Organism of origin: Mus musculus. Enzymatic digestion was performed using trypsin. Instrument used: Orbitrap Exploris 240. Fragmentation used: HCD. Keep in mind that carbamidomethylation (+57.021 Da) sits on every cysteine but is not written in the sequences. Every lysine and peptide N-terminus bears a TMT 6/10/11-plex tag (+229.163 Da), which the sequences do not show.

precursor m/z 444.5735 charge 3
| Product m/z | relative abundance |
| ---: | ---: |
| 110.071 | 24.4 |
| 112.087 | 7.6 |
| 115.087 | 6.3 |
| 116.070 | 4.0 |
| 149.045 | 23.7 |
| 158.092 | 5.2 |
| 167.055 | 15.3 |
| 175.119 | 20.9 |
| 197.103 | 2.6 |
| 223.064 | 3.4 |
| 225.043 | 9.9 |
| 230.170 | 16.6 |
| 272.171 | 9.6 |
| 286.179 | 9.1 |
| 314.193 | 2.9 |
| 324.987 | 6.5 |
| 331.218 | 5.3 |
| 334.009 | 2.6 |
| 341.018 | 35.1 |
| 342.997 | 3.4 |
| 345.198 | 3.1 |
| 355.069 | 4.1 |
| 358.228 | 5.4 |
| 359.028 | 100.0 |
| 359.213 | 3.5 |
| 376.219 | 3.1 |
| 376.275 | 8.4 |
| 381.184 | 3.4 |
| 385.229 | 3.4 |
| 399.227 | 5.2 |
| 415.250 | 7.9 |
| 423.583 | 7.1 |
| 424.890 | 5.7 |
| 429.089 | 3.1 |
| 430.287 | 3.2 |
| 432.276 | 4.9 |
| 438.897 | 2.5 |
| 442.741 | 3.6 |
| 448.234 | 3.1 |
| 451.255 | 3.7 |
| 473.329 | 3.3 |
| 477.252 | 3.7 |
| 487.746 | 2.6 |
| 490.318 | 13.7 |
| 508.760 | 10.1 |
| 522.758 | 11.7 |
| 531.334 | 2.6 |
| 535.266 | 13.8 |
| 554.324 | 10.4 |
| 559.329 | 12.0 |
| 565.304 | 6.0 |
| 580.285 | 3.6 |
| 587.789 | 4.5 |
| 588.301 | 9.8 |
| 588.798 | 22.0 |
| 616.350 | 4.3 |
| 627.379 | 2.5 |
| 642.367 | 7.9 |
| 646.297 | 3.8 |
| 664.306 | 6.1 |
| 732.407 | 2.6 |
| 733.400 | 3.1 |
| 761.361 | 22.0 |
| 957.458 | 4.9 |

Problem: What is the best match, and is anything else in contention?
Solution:
#1 QGRPESCLR, 0.99

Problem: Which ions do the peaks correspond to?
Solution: y1 (175.12) | y3 (448.23) | y4 (535.27) | y5 (664.31) | y6 (761.36) | y6++ (381.18) | y8++ (487.75) | b1 (358.23) | b2 (415.25) | b3++ (286.18) | b5++ (399.23) | b6++ (442.74) | b7++ (522.76) | y1-NH3 (158.09) | y5-H2O (646.30) | y8-NH3 (957.46) | b3-NH3 (554.32) | precursor-NH3+++ (438.90) | imm R-NH3 (112.09) | intact tag (230.17)

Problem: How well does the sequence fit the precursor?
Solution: The theoretical value, m/z 444.5732, yields a relative error of +0.6 ppm.

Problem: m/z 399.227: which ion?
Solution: m/z 399.227 is identified as b5++, representing the first 5 residues (QGRPE), charge 2+.

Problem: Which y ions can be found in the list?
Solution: y1, y3, y4, y5, y6 and y8.

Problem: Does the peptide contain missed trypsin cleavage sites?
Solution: No missed sites.